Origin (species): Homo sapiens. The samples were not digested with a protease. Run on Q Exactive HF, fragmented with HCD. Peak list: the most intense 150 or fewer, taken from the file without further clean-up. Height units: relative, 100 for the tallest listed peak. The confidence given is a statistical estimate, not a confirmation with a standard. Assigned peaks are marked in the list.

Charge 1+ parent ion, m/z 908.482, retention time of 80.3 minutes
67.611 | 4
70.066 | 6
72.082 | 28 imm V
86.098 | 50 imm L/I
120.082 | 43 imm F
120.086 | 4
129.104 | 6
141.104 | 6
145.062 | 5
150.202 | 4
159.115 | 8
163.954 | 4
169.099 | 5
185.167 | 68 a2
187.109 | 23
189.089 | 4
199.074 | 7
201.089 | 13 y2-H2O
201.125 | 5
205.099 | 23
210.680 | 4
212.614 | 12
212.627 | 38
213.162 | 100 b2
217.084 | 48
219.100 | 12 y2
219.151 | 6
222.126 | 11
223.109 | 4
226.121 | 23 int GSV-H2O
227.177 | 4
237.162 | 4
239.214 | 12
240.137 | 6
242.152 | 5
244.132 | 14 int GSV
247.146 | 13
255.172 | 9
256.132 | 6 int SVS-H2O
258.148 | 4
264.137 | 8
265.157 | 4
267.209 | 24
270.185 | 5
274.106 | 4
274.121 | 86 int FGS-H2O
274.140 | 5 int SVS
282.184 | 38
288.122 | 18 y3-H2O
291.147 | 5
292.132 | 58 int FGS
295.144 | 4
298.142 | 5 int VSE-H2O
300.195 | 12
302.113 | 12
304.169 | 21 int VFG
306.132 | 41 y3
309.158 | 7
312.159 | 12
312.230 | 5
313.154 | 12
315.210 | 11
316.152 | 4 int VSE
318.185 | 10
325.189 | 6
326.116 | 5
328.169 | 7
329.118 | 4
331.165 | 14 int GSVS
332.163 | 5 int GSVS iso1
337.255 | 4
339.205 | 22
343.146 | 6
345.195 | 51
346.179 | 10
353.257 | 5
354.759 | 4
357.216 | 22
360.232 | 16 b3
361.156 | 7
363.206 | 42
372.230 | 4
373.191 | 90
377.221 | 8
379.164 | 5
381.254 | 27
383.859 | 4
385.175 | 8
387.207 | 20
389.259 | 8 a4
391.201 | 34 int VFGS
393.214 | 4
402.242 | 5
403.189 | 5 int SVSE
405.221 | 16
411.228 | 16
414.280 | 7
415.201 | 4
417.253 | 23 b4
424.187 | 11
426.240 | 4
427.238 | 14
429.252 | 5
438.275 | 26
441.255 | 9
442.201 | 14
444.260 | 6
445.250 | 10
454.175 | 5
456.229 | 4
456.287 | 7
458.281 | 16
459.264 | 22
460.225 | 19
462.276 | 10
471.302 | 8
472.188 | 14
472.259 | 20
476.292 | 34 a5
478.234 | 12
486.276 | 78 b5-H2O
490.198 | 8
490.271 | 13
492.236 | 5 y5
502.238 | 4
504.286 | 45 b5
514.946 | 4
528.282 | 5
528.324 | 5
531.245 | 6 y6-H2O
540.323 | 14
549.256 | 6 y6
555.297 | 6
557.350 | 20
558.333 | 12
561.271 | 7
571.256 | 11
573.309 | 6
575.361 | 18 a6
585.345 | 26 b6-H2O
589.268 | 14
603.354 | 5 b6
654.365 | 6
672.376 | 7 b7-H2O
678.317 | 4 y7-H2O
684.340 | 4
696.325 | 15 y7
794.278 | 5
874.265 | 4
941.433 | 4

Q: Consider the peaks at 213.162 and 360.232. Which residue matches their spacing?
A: Gap: 147.070 | Match: phenylalanine (F) | Residue mass: 147.068

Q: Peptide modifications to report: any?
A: Negative.

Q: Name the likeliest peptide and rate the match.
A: LVFGSVSEA
Probability: 99%

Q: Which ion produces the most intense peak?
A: m/z 213.162 is assigned as b2, that is, the first 2 residues (LV), charge 1+.